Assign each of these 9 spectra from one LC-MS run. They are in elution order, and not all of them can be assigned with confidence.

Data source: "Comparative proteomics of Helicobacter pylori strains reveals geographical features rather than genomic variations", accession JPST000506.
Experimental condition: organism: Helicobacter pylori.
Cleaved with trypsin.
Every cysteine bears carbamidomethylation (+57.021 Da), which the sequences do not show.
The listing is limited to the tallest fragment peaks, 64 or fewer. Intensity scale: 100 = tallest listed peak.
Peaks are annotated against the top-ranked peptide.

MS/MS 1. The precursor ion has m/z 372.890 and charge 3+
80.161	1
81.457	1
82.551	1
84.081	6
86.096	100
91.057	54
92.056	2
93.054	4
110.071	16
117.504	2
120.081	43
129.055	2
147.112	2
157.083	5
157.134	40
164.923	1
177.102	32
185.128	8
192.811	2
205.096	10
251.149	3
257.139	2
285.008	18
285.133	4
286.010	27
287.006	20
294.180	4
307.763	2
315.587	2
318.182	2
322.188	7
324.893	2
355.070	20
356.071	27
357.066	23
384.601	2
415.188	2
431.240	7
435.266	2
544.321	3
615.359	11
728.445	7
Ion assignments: 147.112 = y1 | 294.180 = y2 | 431.240 = y3 | 544.321 = y4 | 615.359 = y5 | 728.445 = y6 | 185.128 = b2 | 157.134 = a2 | 177.102 = int GF-CO | 205.096 = int GF | 251.149 = int LH | 257.139 = int HF-CO | 285.133 = int HF | 318.182 = int LGF | 322.188 = int ALH | 435.266 = int LALH | 84.081 = K-NH3 immonium | 86.096 = L/I immonium | 110.071 = H immonium | 120.081 = F immonium
Assignment: ALGFLALHFK, 0.99
Explained intensity: 58%; Cleavages seen: 7 of 9; Neutral mass: 1115.648 Da; Order taken from the database: A1-L2, G3-F4

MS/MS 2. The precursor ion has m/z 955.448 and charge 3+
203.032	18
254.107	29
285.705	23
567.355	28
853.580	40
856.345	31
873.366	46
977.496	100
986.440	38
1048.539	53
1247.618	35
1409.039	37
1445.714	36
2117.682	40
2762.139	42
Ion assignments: 977.496 = y8 | 1048.539 = y9 | 1247.618 = y11 | 873.366 = b8 | 986.440 = b9 | 856.345 = b8-NH3
Assignment: ITDNAENDILECTQAQASLCEEVIK, 0.60 or other, 0.40
Neutral mass: 2863.322 Da

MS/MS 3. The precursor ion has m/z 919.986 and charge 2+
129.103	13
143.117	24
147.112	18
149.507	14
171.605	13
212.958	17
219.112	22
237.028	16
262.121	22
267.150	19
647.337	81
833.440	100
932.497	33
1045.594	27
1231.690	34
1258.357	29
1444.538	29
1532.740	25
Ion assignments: 147.112 = y1 | 647.337 = y7 | 833.440 = y9 | 932.497 = y10 | 1045.594 = y11 | 1231.690 = y13 | 219.112 = b2 | 129.103 = y1-H2O | 262.121 = int FN
Assignment: AFFNQSVLVSVGGISDAK, 0.90
Explained intensity: 65%; Cleavages seen: 7 of 17; Protein: Dihydroorotate dehydrogenase (quinone) (pyrD, A0ABD4B499); Neutral mass: 1837.957 Da; Order taken from the database: A1-F2, F3-Q5, S6-V7, S10-V11, G12-A17

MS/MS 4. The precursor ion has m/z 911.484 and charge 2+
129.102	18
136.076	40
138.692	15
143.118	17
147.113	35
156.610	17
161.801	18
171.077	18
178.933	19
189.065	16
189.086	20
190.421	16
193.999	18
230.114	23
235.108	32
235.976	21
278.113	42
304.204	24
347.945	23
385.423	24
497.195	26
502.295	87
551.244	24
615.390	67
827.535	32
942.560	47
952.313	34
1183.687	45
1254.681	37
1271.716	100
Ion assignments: 147.113 = y1 | 502.295 = y6 | 615.390 = y7 | 827.535 = y9 | 942.560 = y10 | 1271.716 = y13 | 235.108 = b2 | 551.244 = b5 | 129.102 = y1-H2O | 1254.681 = y13-NH3 | 171.077 = int ST-H2O | 189.086 = int ST | 230.114 = int TQ
Assignment: FSSTQSELDIVLGGGIAK, 0.90
Explained intensity: 57%; Cleavages seen: 7 of 17; Protein: DNA repair protein RadA (radA, P56148); Neutral mass: 1820.953 Da; Order taken from the database: F1-S2, S3-Q5, S6-L8, I10-V11, G13-A17

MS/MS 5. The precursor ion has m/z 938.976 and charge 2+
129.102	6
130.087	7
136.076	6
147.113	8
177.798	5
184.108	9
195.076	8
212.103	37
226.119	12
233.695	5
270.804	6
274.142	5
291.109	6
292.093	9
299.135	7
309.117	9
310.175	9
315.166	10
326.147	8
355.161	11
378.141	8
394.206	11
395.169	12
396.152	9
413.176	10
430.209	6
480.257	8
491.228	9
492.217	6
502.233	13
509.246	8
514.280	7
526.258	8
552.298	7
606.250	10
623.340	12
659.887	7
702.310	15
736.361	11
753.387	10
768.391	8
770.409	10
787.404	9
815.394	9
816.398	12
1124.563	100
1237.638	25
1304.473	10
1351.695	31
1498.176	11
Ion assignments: 147.113 = y1 | 310.175 = y2 | 552.298 = y4 | 623.340 = y5 | 770.409 = y6 | 1124.563 = y9 | 1237.638 = y10 | 1351.695 = y11 | 212.103 = b2 | 326.147 = b3 | 413.176 = b4 | 526.258 = b5 | 753.387 = b7 | 129.102 = y1-H2O | 130.087 = y1-NH3 | 195.076 = b2-NH3 | 309.117 = b3-NH3 | 395.169 = b4-H2O | 396.152 = b4-NH3 | 736.361 = b7-NH3 | 184.108 = a2 | 226.119 = int PQ | 299.135 = int PNS | 315.166 = int NSI | 355.161 = int PQE | 502.233 = int PQEF | 702.310 = int PQEFAE | 136.076 = Y immonium
Assignment: NPNSINIPQEFAEIYK, 0.99
Explained intensity: 70%; Cleavages seen: 11 of 15; Protein: Flagellar biosynthesis protein FlhF (flhF, O25679); Neutral mass: 1875.937 Da; Order taken from the database: N1-P2, P8-E10, E13-I14

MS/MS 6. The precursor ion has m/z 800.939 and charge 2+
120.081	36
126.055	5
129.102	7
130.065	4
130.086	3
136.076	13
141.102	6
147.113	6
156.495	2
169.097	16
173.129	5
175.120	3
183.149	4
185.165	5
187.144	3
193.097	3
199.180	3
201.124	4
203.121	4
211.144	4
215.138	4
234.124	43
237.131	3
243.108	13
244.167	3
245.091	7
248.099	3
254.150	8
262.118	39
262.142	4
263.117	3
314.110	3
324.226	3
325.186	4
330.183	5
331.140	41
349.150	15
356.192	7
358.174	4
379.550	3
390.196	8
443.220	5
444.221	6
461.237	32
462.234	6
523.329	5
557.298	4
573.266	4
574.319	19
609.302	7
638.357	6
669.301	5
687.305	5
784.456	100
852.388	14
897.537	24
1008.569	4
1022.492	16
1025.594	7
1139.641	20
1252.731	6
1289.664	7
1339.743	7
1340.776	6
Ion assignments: 147.113 = y1 | 262.142 = y2 | 390.196 = y3 | 461.237 = y4 | 574.319 = y5 | 784.456 = y7 | 897.537 = y8 | 1025.594 = y9 | 1139.641 = y10 | 1252.731 = y11 | 262.118 = b2 | 349.150 = b3 | 462.234 = b4 | 1339.743 = b12 | 129.102 = y1-H2O | 130.086 = y1-NH3 | 443.220 = y4-H2O | 557.298 = y5-NH3 | 1008.569 = y9-NH3 | 245.091 = b2-NH3 | 331.140 = b3-H2O | 444.221 = b4-H2O | 687.305 = b6-NH3 | 234.124 = a2 | 173.129 = int SL-CO | 183.149 = int IP-CO | 201.124 = int SL | 211.144 = int IP | 243.108 = int NQ | 324.226 = int IPL | 356.192 = int LNQ | 523.329 = int PLLAQ | 638.357 = int PLLAQD | 120.081 = F immonium | 263.117 = b2 iso1
Assignment: NFSLNQIPLLAQDK, 0.99
Explained intensity: 75%; Cleavages seen: 11 of 13; Protein: Ribosomal protein L11 methyltransferase (prmA, Q9ZM65); Neutral mass: 1599.863 Da; Order taken from the database: N1-F2, P8-L9

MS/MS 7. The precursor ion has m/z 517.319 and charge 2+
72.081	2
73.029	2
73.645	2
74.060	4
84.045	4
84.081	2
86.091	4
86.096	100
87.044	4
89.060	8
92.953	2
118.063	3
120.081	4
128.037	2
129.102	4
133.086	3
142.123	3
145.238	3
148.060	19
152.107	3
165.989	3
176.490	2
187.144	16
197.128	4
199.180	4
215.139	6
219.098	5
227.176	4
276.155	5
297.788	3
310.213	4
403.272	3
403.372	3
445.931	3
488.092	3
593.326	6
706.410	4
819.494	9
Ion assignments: 276.155 = y2 | 593.326 = y5 | 706.410 = y6 | 819.494 = y7 | 215.139 = b2 | 129.102 = y1-H2O | 197.128 = b2-H2O | 310.213 = b3-H2O | 187.144 = a2 | 199.180 = int LL-CO | 227.176 = int LL | 74.060 = T immonium | 84.045 = E-H2O immonium | 84.081 = K-NH3 immonium | 86.096 = L/I immonium | 120.081 = F immonium
Assignment: LTLLGFLEK, 0.60 or ITLLGFLEK, 0.40
The sequence fits with Ile and with Leu.
Neutral mass: 1032.623 Da

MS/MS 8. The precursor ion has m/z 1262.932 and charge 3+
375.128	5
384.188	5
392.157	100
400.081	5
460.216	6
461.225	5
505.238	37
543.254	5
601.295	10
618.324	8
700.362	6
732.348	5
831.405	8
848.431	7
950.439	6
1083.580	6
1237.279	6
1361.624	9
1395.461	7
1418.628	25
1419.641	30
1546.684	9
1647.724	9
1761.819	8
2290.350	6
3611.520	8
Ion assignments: 950.439 = y8 | 1361.624 = y12 | 1418.628 = y13 | 1546.684 = y14 | 1647.724 = y15 | 392.157 = b3 | 505.238 = b4 | 618.324 = b5 | 848.431 = b7 | 375.128 = b3-NH3 | 601.295 = b5-NH3 | 732.348 = b6-NH3 | 831.405 = b7-NH3 | 384.188 = int PQGT | 1419.641 = y13 iso1
Assignment: NNYILMVEGGIPQGTEYFLTQGPNAETGAEECRK, 0.90
Explained intensity: 80%; Cleavages seen: 9 of 33; Neutral mass: 3785.774 Da; Order taken from the database: N1-Y3, M6-V7, E8-L19, P23-E26, T27-K34

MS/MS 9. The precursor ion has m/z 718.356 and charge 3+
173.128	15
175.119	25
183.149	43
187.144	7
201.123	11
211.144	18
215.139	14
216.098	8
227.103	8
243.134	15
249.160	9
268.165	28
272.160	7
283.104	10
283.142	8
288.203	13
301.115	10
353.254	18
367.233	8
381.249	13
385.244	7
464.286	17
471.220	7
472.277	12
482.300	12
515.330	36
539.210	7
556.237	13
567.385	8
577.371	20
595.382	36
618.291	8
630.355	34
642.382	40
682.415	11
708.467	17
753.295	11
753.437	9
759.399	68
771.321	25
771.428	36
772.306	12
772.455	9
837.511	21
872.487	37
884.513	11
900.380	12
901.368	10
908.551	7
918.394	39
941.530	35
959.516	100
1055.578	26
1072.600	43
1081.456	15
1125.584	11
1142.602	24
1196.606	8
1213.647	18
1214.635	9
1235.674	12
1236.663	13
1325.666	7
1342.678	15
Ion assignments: 175.119 = y1 | 288.203 = y2 | 515.330 = y4 | 630.355 = y5 | 759.399 = y6 | 872.487 = y7 | 959.516 = y8 | 1072.600 = y9 | 1235.674 = y10 | 301.115 = b3 | 556.237 = b6 | 771.321 = b8 | 918.394 = b9 | 1081.456 = b10 | 1055.578 = y9-NH3 | 283.104 = b3-H2O | 539.210 = b6-NH3 | 900.380 = b9-H2O | 901.368 = b9-NH3 | 173.128 = int LS-CO | 201.123 = int LS | 215.139 = int LE-CO | 216.098 = int SQ | 243.134 = int LE | 471.220 = int PGTSQ | 618.291 = int PGTSQF | 1236.663 = y10 iso1
Assignment: QGDPGTSQFYLSLEDNLLR, 0.99
Explained intensity: 51%; Cleavages seen: 12 of 18; Protein: Protein translocase subunit SecA (secA, O25475); Neutral mass: 2152.046 Da; Order taken from the database: Q1-D3, P4-T6, S7-Q8, N16-L17